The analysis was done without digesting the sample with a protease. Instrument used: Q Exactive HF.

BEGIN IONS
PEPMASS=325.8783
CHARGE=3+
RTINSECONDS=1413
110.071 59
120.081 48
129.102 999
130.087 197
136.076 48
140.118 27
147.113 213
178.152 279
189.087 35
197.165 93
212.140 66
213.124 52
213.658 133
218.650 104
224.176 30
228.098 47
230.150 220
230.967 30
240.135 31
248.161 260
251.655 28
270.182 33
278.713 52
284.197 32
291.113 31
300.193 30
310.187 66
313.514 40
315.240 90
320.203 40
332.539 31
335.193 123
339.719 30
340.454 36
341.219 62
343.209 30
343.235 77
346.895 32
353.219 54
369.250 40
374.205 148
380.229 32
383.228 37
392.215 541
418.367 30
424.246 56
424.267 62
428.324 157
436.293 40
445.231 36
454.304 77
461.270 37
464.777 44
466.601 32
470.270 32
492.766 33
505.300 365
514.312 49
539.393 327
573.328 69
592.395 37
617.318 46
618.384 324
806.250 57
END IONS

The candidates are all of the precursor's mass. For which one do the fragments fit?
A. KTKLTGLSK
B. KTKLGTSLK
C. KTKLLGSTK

KTKLLGSTK, labeled C. How many b and y ions does each candidate match? 5 for A, 5 for B and 8 for C.

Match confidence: 0.99
Peak annotations: 129.102 y1-H2O+, 130.087 y1-NH3+, 147.113 y1+, 189.087 ST internal, 212.140 b2-H2O+, 213.124 b2-NH3+, 230.150 b2+, 248.161 y2+, 284.197 b5-NH3++, 320.203 precursor-NH3+++, 335.193 y3+, 341.219 b3-NH3+, 343.235 TKL internal, 374.205 y4-H2O+, 392.215 y4+, 424.267 y8++, 454.304 b4-NH3+, 505.300 y5+, 618.384 y6+